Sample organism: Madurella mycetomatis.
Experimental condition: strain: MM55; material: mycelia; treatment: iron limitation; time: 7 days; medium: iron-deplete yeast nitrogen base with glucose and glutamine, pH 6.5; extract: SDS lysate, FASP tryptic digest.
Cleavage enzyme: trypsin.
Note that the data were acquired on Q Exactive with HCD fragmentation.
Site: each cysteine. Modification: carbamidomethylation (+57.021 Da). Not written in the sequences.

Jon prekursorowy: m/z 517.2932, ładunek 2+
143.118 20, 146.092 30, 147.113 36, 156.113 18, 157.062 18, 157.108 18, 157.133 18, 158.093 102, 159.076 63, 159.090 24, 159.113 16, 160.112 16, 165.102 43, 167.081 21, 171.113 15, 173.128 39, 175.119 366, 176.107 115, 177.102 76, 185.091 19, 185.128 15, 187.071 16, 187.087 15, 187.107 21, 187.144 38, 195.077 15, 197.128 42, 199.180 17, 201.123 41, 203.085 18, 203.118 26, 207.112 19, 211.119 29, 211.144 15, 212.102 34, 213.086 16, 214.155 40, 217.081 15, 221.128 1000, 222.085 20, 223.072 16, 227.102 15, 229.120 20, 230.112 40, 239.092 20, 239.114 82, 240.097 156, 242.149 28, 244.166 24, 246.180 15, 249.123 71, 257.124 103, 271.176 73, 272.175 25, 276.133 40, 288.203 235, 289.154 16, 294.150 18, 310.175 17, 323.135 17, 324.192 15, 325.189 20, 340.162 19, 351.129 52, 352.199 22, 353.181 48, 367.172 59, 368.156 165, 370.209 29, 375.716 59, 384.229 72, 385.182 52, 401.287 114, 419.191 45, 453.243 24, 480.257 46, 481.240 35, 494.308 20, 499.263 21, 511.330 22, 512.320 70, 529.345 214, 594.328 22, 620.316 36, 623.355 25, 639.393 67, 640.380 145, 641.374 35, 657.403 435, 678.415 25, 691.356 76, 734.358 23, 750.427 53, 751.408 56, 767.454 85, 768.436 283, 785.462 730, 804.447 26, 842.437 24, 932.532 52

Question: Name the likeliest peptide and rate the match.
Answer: TFQQQILR
Assignment confidence: very high
Also possible: none found

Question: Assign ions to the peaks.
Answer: 157.108 y1-H2O; 158.093 y1-NH3; 175.119 y1; 214.155 QI-CO internal; 221.128 a2; 242.149 QI internal; 249.123 b2; 257.124 QQ internal; 271.176 y2-NH3; 276.133 FQ internal; 288.203 y2; 370.209 QQI internal; 385.182 QQQ internal; 401.287 y3; 512.320 y4-NH3; 529.345 y4; 640.380 y5-NH3; 657.403 y5; 768.436 y6-NH3; 785.462 y6; 842.437 b7-NH3; 932.532 y7

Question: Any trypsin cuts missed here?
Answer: None present.

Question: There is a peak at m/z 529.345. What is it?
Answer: m/z 529.345 corresponds to y4, i.e. the last 4 residues (QILR), charge 1+.